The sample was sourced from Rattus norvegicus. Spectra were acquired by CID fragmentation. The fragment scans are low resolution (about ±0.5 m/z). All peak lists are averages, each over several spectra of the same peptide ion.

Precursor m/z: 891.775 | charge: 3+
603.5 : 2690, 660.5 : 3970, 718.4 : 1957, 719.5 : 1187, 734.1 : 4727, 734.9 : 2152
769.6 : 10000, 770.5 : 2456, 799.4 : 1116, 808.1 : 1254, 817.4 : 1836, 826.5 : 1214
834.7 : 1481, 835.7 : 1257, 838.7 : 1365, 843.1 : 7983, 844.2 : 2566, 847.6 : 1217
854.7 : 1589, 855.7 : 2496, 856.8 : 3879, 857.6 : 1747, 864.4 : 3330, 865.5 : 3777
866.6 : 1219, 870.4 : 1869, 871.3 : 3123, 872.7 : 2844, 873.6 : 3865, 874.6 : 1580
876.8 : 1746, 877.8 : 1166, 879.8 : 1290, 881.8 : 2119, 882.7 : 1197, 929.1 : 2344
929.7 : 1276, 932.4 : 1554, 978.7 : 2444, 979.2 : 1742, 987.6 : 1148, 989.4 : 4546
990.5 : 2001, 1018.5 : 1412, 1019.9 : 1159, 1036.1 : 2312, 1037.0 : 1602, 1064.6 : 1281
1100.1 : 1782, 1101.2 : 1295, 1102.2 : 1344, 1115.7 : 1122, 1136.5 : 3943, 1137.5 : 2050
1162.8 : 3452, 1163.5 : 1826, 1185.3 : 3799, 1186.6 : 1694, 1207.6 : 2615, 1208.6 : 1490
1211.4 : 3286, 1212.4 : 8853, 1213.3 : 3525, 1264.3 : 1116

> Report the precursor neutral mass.
2672.303 Da, from (m/z − 1.00728) × 3.

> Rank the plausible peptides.
HLVGGERDPMNLFAFGDVDGAGISAK [confident]

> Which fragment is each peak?
b12^2 at 660.5; y8 at 718.4; y8 13C at 719.5; b14^2 at 769.6; y9-18 at 799.4; y9 at 817.4; b15^2 at 843.1; y17^2 at 856.8; b8 at 864.4; b16^2 at 871.3; b17^2 at 929.1; y10 at 932.4; b18^2 at 978.7; y11 at 989.4; y11 13C at 990.5; b19^2 at 1036.1; b20^2 at 1064.6; b21^2 at 1100.1; y12 at 1136.5; y12 13C at 1137.5; y23^2 at 1162.8; b23^2 at 1185.3; y13 at 1207.6; y13 13C at 1208.6; y24^2 at 1212.4; b25^2 at 1264.3

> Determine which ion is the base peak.
m/z 769.6: b14^2, the first 14 residues (HLVGGERDPMNLFA), charge 2+.

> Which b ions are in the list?
b8, b12, b14, b15, b16, b17, b18, b19, b20, b21, b23 and b25.